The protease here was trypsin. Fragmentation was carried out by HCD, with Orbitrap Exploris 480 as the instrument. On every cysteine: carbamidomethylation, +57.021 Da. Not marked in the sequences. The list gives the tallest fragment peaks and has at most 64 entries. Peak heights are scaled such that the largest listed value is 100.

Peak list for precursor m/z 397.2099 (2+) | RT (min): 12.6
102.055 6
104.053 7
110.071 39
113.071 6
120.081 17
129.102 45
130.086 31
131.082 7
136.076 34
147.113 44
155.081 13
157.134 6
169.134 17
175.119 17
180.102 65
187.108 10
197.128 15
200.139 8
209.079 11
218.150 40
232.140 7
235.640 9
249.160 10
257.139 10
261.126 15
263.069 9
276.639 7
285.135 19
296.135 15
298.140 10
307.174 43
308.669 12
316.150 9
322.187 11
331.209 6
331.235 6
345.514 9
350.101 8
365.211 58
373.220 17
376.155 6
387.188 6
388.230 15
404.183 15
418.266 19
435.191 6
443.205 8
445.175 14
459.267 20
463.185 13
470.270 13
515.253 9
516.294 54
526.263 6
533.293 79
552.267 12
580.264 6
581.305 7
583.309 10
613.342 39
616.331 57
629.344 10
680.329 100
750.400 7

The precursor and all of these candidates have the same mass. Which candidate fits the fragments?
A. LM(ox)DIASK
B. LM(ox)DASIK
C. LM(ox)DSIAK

C

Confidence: firm
Ions assigned:
104.053  imm M
129.102  y1-H2O
130.086  y1-NH3
147.113  y1
197.128  b2-CH4SO
200.139  y2-H2O
218.150  y2
261.126  b2
298.140  internal DSI-H2O
316.150  internal DSI
331.235  y3
350.101  internal M(ox)DS
365.211  parent-CH4SO^2
376.155  b3
387.188  internal DSIA
418.266  y4
435.191  a4
445.175  b4-H2O
463.185  b4
533.293  y5
583.309  b6-CH4SO
616.331  y6-CH4SO
680.329  y6
Probably mixed in: GTHFHPGAGVGR, 3+, precursor 398.20. Ions: y1 175.119, y2 232.140, b3 296.135, y3 331.209, y4 388.230, b4 443.205, y5 459.267, b5 580.264, y7 613.342, y8 750.400